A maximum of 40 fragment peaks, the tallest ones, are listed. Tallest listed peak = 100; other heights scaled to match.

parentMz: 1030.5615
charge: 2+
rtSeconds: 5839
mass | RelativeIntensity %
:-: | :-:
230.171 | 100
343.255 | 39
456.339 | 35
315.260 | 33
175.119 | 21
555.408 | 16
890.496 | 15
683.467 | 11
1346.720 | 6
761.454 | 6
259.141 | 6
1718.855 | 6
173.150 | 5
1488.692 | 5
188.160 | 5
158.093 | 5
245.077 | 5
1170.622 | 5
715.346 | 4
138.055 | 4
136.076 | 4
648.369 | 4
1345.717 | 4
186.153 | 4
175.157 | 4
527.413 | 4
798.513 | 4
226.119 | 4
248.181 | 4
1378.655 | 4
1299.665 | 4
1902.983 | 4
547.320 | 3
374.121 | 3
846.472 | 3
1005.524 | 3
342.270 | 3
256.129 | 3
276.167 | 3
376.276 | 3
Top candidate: [+229.1629]-ILVQNEEDEITATVTR
ID confidence: high
Modifications: a TMT 6/10/11-plex tag on the N-terminus
Formula: C85[13C]4H151N22[15N]O32
Monoisotopic mass: 2059.1000 Da
Precursor error: +4.1 ppm
Intensity explained: 81%
Backbone bonds with an ion: 11 of 15
Protein: Dedicator of cytokinesis protein 10 (Dock10, Q8BZN6)
Protein's organism: Mus musculus
Measured neutral mass: 2059.108 Da
Peak labels: intact tag (230.171), b1 (343.255), b2 (456.339), a1 (315.260), y1 (175.119), b3 (555.408), y8 (890.496), b4 (683.467), y7 (761.454), y2-NH3 (259.141), y13-NH3 (1488.692), y1-NH3 (158.093), internal-ED (245.077), b8 (1170.622), y6 (648.369), a3 (527.413), b9 (1299.665), y5 (547.320), internal-EED (374.121), y9 (1005.524), y2 (276.167)

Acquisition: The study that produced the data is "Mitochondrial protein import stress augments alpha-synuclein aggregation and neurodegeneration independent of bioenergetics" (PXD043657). Source organism: Mus musculus. The sample: material: spinal cord, Triton X-100 insoluble fraction; extract: 0.5% Triton X-100 insoluble fraction. enzyme=trypsin. Mass spectrometer: Orbitrap Fusion Lumos.